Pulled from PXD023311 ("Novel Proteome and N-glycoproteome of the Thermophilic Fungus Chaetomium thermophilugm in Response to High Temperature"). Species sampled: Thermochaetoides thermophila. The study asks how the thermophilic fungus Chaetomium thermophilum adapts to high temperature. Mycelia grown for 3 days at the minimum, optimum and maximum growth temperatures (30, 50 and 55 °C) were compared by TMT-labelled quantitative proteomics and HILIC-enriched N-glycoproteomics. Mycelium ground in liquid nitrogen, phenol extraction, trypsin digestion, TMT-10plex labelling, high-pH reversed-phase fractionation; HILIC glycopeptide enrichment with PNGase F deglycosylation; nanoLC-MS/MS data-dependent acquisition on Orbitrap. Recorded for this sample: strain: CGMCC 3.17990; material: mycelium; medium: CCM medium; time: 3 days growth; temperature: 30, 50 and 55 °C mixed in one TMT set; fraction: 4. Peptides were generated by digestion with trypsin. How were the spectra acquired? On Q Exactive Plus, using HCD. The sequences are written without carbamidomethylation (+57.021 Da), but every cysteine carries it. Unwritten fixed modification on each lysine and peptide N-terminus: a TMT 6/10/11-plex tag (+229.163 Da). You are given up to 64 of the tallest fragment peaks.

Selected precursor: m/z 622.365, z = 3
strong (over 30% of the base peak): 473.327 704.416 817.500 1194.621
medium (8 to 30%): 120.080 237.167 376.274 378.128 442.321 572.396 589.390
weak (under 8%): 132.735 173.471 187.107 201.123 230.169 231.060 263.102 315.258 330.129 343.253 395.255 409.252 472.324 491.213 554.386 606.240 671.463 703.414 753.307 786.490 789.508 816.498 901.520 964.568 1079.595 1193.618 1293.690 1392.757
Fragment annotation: 376.274 y1 | 473.327 y2 | 237.167 y2^2 | 572.396 y3 | 671.463 y4 | 786.490 y5 | 901.520 y6 | 343.253 b1 | 442.321 b2 | 589.390 b3 | 704.416 b4 | 817.500 b5 | 964.568 b6 | 1079.595 b7 | 1194.621 b8 | 1293.690 b9 | 1392.757 b10 | 554.386 y3-18 | 315.258 a1 | 789.508 a5 | 231.060 internal DD | 263.102 internal FN(deam) | 330.129 internal DDV | 378.128 internal FDD | 491.213 internal N(deam)LFD | 120.080 immonium F | 230.169 tag ion
Possible identities:
1. IVFN(deam)LFDDVVPK (confidence 99%)
Chemical formula: C84[13C]8H143N15[15N]2O23
Monoisotopic mass: 1864.0752 Da
Matched intensity: 94%
Source protein: Peptidyl-prolyl cis-trans isomerase (CTHT_0055370, G0SBZ8)
Protein positions: 81-92
Order not shown by the fragments: none